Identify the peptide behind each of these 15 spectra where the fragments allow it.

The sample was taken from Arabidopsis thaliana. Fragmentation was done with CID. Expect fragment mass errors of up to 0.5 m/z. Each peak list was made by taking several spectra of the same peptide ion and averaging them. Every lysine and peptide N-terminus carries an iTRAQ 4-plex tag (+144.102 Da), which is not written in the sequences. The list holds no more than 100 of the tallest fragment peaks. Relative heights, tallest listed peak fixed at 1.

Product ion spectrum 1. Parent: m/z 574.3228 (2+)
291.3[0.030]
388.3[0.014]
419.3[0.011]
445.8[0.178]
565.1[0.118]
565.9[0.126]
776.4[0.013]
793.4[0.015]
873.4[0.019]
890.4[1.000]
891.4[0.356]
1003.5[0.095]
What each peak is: 291.3 -> y_1; 419.3 -> y_2; 890.4 -> y_6; 445.8 -> y_6 2+; 776.4 -> y_5-NH3; 873.4 -> y_6-NH3; 565.1 -> precursor-H2O 2+; 891.4 -> y_6 iso1
Suggested sequence: IPENMQK (confidence 99%)
Mods: only the fixed ones | Species: Arabidopsis thaliana

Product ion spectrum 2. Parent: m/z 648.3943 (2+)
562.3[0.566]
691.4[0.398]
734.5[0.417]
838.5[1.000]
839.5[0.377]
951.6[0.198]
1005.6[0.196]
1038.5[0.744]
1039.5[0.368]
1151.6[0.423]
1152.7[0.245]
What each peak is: 562.3 -> y_4; 691.4 -> y_5; 838.5 -> y_6; 951.6 -> y_7; 1038.5 -> y_8; 734.5 -> b_5; 1005.6 -> b_8; 839.5 -> y_6 iso1; 1039.5 -> y_8 iso1
Suggested sequence: LSIFETGIK (confidence 99%)
Mods: only the fixed ones | Species: Arabidopsis thaliana

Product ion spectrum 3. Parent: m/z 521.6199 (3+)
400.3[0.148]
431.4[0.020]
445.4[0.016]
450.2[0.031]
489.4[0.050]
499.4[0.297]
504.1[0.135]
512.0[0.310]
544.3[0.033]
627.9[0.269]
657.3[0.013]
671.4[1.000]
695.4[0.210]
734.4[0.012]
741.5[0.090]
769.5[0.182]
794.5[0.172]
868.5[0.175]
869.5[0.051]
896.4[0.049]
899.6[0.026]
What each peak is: 695.4 -> y_5; 794.5 -> y_6; 769.5 -> b_7; 868.5 -> b_8; 431.4 -> y_3-H2O; 627.9 -> b_12-H2O 2+; 741.5 -> a_7; 869.5 -> b_8 iso1
Suggested sequence: SVGGQPVVMDSAK (confidence 90%)
Mods: only the fixed ones | Species: Arabidopsis thaliana

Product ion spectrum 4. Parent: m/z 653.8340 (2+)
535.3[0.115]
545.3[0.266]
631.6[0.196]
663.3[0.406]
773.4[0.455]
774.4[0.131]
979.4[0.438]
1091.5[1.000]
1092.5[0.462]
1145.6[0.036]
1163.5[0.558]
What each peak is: 663.3 -> y_5; 1091.5 -> y_9; 545.3 -> b_4; 773.4 -> b_6; 774.4 -> b_6 iso1; 1092.5 -> y_9 iso1
Suggested sequence: AIESVEETER (confidence 90%)
Mods: only the fixed ones | Species: Arabidopsis thaliana

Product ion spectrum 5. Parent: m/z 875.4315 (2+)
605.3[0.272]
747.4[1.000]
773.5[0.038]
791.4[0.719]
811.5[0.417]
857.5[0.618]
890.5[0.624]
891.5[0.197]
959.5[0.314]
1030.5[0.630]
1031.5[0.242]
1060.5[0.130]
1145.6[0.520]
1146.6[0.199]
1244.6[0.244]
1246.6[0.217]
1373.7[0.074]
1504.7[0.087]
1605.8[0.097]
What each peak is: 747.4 -> y_8; 959.5 -> y_10; 1030.5 -> y_11; 1145.6 -> y_12; 1244.6 -> y_13; 1373.7 -> y_14; 1504.7 -> y_15; 605.3 -> b_4; 791.4 -> b_6; 890.5 -> b_7; 1060.5 -> b_9; 1246.6 -> b_11; 773.5 -> b_6-H2O; 891.5 -> b_7 iso1; 1031.5 -> y_11 iso1; 1146.6 -> y_12 iso1
Suggested sequence: TMEVDAVIGADGANSR (confidence 99%)
Mods: only the fixed ones | Species: Arabidopsis thaliana

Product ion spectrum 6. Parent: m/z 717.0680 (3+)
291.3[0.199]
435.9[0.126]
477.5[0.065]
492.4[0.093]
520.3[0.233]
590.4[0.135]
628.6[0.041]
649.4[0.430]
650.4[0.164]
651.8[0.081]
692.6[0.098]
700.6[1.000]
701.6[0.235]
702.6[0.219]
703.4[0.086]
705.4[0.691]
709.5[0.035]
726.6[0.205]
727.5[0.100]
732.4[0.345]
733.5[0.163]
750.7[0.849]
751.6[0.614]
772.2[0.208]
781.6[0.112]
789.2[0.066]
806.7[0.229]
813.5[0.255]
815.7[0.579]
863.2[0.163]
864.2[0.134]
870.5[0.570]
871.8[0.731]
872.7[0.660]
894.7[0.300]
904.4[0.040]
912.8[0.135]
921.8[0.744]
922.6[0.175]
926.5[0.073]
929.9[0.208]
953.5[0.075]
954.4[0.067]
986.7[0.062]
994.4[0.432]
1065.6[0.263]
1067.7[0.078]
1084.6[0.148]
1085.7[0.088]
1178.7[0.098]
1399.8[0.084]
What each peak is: 291.3 -> y_1; 726.6 -> y_5; 813.5 -> y_6; 870.5 -> y_7; 435.9 -> y_7 2+; 1084.6 -> y_9; 651.8 -> y_11 2+; 1399.8 -> y_12; 700.6 -> y_12 2+; 815.7 -> y_14 2+; 871.8 -> y_15 2+; 921.8 -> y_16 2+; 520.3 -> b_3; 649.4 -> b_4; 1065.6 -> b_8; 1178.7 -> b_9; 894.7 -> b_15 2+; 929.9 -> b_16 2+; 709.5 -> y_5-NH3; 953.5 -> y_8-H2O; 477.5 -> y_8-H2O 2+; 1067.7 -> y_9-NH3; 806.7 -> y_14-H2O 2+; 863.2 -> y_15-H2O 2+; 912.8 -> y_16-H2O 2+; 732.4 -> b_5-H2O; 772.2 -> b_13-H2O 2+; 492.4 -> a_3; 650.4 -> b_4 iso1; 727.5 -> y_5 iso1; 733.5 -> b_5-H2O iso1; 1085.7 -> y_9 iso1
Suggested sequence: YVLETPFALTGSHNLAK (confidence 99%)
Mods: only the fixed ones | Species: Arabidopsis thaliana

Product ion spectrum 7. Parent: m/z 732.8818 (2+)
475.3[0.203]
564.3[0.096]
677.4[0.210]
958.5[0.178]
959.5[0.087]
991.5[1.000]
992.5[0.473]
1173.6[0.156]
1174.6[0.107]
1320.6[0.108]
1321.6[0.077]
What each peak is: 958.5 -> y_9; 1173.6 -> y_11; 564.3 -> b_4; 677.4 -> b_5; 991.5 -> b_8; 959.5 -> y_9 iso1; 992.5 -> b_8 iso1; 1174.6 -> y_11 iso1
Suggested sequence: FSQGLAQDPTTR (confidence 90%)
Mods: only the fixed ones | Species: Arabidopsis thaliana

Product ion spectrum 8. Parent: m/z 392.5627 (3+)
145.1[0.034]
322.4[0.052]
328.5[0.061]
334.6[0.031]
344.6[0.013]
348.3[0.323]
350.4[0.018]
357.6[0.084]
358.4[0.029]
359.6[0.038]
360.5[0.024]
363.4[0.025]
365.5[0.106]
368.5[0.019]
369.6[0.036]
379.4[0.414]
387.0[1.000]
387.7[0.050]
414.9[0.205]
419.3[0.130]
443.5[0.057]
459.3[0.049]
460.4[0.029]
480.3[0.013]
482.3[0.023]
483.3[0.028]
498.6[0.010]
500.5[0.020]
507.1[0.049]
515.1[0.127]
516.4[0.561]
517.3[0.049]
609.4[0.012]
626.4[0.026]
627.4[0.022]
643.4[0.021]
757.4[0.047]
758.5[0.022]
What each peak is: 348.3 -> y_2; 419.3 -> y_3; 643.4 -> b_5; 322.4 -> b_5 2+; 757.4 -> b_6; 379.4 -> b_6 2+; 414.9 -> b_7 2+; 443.5 -> b_8 2+; 626.4 -> b_5-NH3; 387.0 -> precursor-H2O 3+; 758.5 -> b_6 iso1
Suggested sequence: VRGEGNAGK (confidence 95%)
Mods: only the fixed ones | Species: Arabidopsis thaliana

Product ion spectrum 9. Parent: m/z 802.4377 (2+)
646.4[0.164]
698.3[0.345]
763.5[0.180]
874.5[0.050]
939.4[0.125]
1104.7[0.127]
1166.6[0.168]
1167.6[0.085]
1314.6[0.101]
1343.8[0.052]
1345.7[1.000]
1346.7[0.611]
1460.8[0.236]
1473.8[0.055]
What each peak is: 763.5 -> y_5; 1104.7 -> y_8; 1345.7 -> y_11; 1166.6 -> b_10; 874.5 -> y_6-NH3; 939.4 -> b_8-NH3; 1167.6 -> b_10 iso1; 1346.7 -> y_11 iso1
Suggested sequence: NPGSVNQDPIFK (confidence 90%)
Mods: only the fixed ones | Species: Arabidopsis thaliana

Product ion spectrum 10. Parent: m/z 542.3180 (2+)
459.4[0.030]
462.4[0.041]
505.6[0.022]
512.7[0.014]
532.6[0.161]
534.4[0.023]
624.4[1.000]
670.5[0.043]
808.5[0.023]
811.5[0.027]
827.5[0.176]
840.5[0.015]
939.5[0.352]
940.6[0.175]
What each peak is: 624.4 -> y_4; 808.5 -> y_6-H2O
Suggested sequence: LSDYIGK (confidence 60%)

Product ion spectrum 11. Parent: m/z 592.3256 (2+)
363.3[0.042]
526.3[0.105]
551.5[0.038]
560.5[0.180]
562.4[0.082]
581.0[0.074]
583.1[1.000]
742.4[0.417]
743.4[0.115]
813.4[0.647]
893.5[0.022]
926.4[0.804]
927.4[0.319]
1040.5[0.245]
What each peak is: 363.3 -> y_3; 526.3 -> y_4; 742.4 -> y_6; 813.4 -> y_7; 926.4 -> y_8; 583.1 -> precursor-H2O 2+; 743.4 -> y_6 iso1; 927.4 -> y_8 iso1
Suggested sequence: LLAESYTSR (confidence 99%)
Mods: only the fixed ones | Species: Arabidopsis thaliana

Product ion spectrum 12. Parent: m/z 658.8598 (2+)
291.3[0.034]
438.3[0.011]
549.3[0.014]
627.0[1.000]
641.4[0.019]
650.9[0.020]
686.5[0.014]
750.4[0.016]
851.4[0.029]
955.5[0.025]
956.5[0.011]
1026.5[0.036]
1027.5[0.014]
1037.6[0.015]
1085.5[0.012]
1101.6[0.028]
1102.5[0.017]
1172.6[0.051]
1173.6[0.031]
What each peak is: 291.3 -> y_1; 851.4 -> y_6; 1101.6 -> y_8; 955.5 -> b_7; 1026.5 -> b_8; 549.3 -> b_4-H2O; 438.3 -> a_3; 956.5 -> b_7 iso1; 1027.5 -> b_8 iso1; 1102.5 -> y_8 iso1
Suggested sequence: ASYTM[+15.9949]QLAK (confidence 90%)
Mods: oxidation on M5 | Species: Arabidopsis thaliana

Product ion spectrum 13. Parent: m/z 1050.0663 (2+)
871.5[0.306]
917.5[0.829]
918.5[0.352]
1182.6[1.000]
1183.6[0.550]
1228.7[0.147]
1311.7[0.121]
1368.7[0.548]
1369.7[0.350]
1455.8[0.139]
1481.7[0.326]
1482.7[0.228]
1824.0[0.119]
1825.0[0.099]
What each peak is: 871.5 -> y_8; 1182.6 -> y_11; 1311.7 -> y_12; 1368.7 -> y_13; 1481.7 -> y_14; 917.5 -> b_7; 1228.7 -> b_10; 1455.8 -> b_12; 1824.0 -> b_16; 918.5 -> b_7 iso1; 1183.6 -> y_11 iso1; 1369.7 -> y_13 iso1; 1482.7 -> y_14 iso1; 1825.0 -> b_16 iso1
Suggested sequence: IFNVLGEPVDNLGPVDTR (confidence 90%)
Mods: only the fixed ones | Species: Arabidopsis thaliana

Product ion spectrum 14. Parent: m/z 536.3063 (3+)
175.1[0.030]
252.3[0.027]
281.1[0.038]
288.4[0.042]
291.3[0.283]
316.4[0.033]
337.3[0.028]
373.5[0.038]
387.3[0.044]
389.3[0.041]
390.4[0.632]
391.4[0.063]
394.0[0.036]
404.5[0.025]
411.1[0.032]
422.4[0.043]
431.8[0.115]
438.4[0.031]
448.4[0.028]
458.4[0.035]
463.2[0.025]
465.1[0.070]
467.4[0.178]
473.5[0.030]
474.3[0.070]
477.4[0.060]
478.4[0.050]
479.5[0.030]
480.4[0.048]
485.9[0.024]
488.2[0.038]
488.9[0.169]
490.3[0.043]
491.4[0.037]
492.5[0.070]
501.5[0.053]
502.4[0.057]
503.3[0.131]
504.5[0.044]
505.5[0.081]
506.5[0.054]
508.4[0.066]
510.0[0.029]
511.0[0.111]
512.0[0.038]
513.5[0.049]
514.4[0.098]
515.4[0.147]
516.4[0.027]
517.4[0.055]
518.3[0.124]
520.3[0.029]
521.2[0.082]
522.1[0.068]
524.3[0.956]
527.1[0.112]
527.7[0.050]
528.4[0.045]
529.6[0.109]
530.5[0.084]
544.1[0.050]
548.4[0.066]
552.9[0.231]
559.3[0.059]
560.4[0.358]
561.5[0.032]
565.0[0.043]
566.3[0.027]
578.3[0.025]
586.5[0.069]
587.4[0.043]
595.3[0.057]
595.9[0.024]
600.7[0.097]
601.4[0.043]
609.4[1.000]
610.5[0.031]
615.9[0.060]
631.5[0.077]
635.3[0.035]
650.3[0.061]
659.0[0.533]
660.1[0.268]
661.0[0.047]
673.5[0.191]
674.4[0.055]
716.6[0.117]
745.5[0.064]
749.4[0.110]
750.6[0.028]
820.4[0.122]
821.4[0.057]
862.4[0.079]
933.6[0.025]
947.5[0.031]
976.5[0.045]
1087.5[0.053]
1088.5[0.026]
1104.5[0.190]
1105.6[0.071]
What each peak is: 291.3 -> y_1; 390.4 -> y_2; 503.3 -> y_3; 560.4 -> y_4; 631.5 -> y_5; 745.5 -> y_6; 635.3 -> b_4; 749.4 -> b_5; 862.4 -> b_6; 431.8 -> b_6 2+; 976.5 -> b_7; 488.9 -> b_7 2+; 524.3 -> b_8 2+; 1104.5 -> b_9; 552.9 -> b_9 2+; 609.4 -> b_10 2+; 659.0 -> b_11 2+; 515.4 -> b_8-H2O 2+; 391.4 -> y_2 iso1; 504.5 -> y_3 iso1; 561.5 -> y_4 iso1; 750.6 -> b_5 iso1; 1105.6 -> b_9 iso1
Suggested sequence: DDLFNINAGIVK (confidence 99%)
Mods: only the fixed ones

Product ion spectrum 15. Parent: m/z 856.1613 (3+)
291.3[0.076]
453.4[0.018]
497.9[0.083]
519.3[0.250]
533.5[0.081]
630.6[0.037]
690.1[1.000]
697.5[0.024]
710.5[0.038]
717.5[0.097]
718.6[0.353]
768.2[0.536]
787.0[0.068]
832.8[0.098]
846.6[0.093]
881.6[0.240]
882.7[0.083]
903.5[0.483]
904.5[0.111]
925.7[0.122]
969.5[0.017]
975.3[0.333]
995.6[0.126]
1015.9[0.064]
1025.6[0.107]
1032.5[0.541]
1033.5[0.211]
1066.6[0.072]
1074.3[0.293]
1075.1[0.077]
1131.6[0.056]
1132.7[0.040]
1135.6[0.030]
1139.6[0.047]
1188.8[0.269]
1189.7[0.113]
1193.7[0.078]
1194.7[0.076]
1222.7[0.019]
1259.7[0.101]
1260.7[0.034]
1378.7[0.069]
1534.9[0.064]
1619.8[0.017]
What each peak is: 291.3 -> y_1; 519.3 -> y_3; 717.5 -> y_5; 846.6 -> y_6; 903.5 -> y_7; 1032.5 -> y_8; 1131.6 -> y_9; 1188.8 -> y_10; 1259.7 -> y_11; 630.6 -> y_11 2+; 787.0 -> y_14 2+; 697.5 -> b_6; 881.6 -> b_8; 497.9 -> b_9 2+; 533.5 -> b_10 2+; 1193.7 -> b_11; 1378.7 -> b_13; 690.1 -> b_13 2+; 718.6 -> b_14 2+; 1534.9 -> b_15; 768.2 -> b_15 2+; 832.8 -> b_16 2+; 925.7 -> b_18 2+; 975.3 -> b_19 2+; 1074.3 -> b_21 2+; 882.7 -> b_8 iso1; 904.5 -> y_7 iso1; 1033.5 -> y_8 iso1; 1132.7 -> y_9 iso1; 1189.7 -> y_10 iso1; 1260.7 -> y_11 iso1
Suggested sequence: ALLSPAALIAQNAGVEGEVVVEK (confidence 99%)
Mods: only the fixed ones | Species: Arabidopsis thaliana